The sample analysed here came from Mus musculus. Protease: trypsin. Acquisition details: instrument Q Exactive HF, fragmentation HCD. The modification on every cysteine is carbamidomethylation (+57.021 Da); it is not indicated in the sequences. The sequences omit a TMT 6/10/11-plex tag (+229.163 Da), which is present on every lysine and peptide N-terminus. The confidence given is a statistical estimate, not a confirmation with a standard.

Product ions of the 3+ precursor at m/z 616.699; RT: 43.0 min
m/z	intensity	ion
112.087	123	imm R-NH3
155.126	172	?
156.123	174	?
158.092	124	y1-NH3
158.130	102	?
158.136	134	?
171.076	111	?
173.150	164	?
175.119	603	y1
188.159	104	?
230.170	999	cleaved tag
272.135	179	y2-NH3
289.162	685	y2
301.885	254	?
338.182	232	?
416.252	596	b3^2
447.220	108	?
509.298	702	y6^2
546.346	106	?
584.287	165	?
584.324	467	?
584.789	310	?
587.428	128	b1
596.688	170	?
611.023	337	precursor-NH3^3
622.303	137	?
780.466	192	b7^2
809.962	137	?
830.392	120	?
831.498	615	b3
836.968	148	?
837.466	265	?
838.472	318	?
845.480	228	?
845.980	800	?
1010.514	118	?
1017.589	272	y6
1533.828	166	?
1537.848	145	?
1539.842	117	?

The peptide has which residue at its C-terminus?
Arginine (R).

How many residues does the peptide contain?
Residue count: 9.

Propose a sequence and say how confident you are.
KEDIEKENR
Estimated confidence: 99%

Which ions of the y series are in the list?
y1, y2 and y6.

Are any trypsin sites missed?
missed=2; after K1 and K6.